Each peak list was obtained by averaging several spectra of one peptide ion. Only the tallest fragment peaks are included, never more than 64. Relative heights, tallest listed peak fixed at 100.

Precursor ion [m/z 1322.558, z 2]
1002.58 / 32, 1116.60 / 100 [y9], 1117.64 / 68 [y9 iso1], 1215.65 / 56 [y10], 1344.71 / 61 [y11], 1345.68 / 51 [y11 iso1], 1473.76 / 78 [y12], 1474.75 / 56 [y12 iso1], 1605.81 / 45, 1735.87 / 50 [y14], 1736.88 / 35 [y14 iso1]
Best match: SLPGES(+79.97)EEMMEEVDQVTLYSYK
Match confidence: very low
Alternatives: S(+79.97)LPGESEEMMEEVDQVTLYSYK, very low
These differ only in where the modification sits.

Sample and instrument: The sample material stems from Plasmodium falciparum. Fragmentation method: CID. Expect fragment mass errors of up to 0.5 m/z.